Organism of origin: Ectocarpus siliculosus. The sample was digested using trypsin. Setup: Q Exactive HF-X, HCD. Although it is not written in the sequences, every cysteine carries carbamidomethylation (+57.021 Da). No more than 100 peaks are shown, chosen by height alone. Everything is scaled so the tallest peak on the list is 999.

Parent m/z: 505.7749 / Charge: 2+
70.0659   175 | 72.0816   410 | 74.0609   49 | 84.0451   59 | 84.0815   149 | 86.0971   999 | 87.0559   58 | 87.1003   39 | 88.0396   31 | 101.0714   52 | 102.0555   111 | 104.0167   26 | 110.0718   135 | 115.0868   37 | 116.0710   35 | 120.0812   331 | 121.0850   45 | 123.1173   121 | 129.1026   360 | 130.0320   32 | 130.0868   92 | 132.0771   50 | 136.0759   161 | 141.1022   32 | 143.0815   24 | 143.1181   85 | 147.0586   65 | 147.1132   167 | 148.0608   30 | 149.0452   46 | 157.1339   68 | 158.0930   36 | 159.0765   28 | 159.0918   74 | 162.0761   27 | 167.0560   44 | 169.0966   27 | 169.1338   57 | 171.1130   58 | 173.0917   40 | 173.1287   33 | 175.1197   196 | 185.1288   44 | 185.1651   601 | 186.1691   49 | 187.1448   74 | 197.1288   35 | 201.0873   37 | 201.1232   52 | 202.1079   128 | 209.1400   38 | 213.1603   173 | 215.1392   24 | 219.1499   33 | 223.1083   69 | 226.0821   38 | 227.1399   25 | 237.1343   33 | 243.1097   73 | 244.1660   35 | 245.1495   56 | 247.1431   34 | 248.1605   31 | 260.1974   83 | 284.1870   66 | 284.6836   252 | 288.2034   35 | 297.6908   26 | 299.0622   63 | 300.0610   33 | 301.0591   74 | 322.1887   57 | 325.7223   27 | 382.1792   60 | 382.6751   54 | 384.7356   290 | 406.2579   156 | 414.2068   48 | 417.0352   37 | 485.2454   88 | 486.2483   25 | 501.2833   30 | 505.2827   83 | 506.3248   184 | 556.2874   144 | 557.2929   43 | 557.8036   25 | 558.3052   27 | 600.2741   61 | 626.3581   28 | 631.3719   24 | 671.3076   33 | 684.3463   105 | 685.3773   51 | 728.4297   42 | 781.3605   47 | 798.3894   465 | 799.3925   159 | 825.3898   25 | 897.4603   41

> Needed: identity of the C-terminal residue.
Arginine, R.

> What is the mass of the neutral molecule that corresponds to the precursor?
(m/z − 1.00728) × 2 = 1009.535 Da.

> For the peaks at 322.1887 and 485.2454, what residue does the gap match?
They sit 163.0567 apart, and that matches tyrosine (Y) (residue mass 163.0633).

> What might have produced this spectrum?
LVNQAYFR [99%]

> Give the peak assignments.
72.0816,imm V
84.0451,imm Q-NH3
86.0971,imm L/I
87.0559,imm N
87.1003,imm L/I M+1
101.0714,imm Q
120.0812,imm F
121.0850,imm F M+1
136.0759,imm Y
158.0930,y1-NH3
175.1197,y1
185.1651,a2
186.1691,a2 M+1
213.1603,b2
243.1097,internal NQ
322.1887,y2
382.1792,internal AYF
485.2454,y3
486.2483,y3 M+1
556.2874,y4
557.2929,y4 M+1
684.3463,y5
781.3605,y6-NH3
798.3894,y6
799.3925,y6 M+1
897.4603,y7

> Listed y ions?
y1, y2, y3, y4, y5, y6 and y7.

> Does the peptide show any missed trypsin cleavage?
No site was missed.